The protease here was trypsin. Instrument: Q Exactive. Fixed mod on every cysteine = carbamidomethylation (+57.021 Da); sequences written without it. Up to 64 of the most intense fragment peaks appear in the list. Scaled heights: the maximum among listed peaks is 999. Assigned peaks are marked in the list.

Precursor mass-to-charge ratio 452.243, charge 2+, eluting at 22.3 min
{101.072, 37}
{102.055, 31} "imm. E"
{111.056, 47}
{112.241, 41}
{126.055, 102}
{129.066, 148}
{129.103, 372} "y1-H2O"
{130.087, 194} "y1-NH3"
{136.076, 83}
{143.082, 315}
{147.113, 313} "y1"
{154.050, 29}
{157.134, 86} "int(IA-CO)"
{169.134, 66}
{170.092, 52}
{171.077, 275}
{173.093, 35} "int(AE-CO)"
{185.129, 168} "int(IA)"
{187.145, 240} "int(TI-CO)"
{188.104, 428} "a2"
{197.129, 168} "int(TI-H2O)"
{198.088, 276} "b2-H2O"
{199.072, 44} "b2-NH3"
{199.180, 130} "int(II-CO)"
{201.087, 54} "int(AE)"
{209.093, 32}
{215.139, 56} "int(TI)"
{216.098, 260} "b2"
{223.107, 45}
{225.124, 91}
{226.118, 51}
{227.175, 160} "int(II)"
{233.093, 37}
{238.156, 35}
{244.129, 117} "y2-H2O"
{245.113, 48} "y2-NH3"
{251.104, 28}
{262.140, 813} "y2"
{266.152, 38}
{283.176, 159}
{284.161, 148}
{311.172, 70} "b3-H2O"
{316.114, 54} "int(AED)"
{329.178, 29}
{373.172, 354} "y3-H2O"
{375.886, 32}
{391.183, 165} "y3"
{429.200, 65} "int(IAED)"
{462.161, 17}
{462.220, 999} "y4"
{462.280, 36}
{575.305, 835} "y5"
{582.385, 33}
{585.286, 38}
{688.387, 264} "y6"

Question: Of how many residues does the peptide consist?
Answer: 8 residues long.

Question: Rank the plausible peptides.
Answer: NTIIAEDK, probability 99%

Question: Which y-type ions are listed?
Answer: y1, y2, y3, y4, y5 and y6.

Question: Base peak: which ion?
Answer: What appears at m/z 462.220 is y4, namely the last 4 residues (AEDK), charge 1+.

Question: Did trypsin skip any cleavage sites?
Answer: It has none.

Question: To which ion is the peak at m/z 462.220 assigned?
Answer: The peak at m/z 462.220 belongs to y4, i.e. the last 4 residues (AEDK), charge 1+.